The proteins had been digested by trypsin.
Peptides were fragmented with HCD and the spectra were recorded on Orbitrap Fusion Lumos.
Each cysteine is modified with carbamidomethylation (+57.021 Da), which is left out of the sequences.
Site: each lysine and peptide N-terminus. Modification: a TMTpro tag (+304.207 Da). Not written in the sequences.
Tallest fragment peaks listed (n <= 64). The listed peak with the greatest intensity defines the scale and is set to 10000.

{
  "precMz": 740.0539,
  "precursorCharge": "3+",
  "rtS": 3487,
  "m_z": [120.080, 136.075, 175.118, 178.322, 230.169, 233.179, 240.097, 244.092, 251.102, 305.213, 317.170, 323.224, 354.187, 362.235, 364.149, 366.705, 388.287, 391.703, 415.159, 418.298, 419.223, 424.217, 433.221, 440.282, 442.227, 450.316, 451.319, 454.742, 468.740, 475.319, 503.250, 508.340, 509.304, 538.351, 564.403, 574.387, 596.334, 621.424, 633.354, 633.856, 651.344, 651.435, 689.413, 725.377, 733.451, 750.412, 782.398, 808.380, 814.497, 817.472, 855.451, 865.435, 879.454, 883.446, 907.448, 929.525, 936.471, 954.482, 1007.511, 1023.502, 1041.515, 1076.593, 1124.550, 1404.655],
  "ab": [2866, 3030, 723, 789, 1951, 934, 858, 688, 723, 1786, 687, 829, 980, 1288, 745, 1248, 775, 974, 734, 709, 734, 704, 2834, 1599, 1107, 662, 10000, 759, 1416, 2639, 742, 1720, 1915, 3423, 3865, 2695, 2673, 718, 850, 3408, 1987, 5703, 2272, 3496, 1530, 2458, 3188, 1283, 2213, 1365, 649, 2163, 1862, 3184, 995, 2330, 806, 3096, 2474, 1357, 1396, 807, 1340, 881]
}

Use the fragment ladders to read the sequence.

For the precursor at m/z 740.0539 in charge state 3+, the neutral mass is 2217.140 Da.

The y ladder begins at 19.018 (water plus a proton) and is read from the C-terminus:
y1 451.319: +432.301 = K(+304.21)
y2 564.403: +113.084 = L/I
y3 651.435: +87.032 = S
y4 814.497: +163.062 = Y
y5 929.525: +115.028 = D
y6 1076.593: +147.068 = F
Final y -> MH+: 1141.55 = a stretch that the mass alone does not identify

The b series goes from the N-terminus, and its starting value is a proton (1.007):
b1 362.235: +361.228 = G with the terminal +304.21
b2 509.304: +147.069 = F
b3 596.334: +87.030 = S
b4 725.377: +129.043 = E
b5 782.398: +57.021 = G
b6 883.446: +101.048 = T
b7 954.482: +71.036 = A
b8 1041.515: +87.033 = S
b? 1404.655: +363.140 = a stretch that the mass alone does not identify

The complement of y 1076.593 lies 101.05 from b 1041.515: T

The peptide assignment is GFSEGTASTFDYSLK, for which the calculated mass is 2217.145 Da. These steps cannot tell L from I.

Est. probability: 0.99
Fragment matches:
| m/z | ion |
|---|---|
| 451.319 | y(1) |
| 564.403 | y(2) |
| 651.435 | y(3) |
| 814.497 | y(4) |
| 929.525 | y(5) |
| 1076.593 | y(6) |
| 362.235 | b(1) |
| 509.304 | b(2) |
| 596.334 | b(3) |
| 725.377 | b(4) |
| 782.398 | b(5) |
| 883.446 | b(6) |
| 954.482 | b(7) |
| 1041.515 | b(8) |
| 1404.655 | b(11) |
| 865.435 | b(6)-H2O |
| 936.471 | b(7)-H2O |
| 1023.502 | b(8)-H2O |
| 1124.550 | b(9)-H2O |
| 855.451 | a(6) |
| 251.102 | int(YS) |
| 364.149 | int(FSE) |
| 120.080 | imm F |
| 136.075 | imm Y |
| 305.213 | tag ion |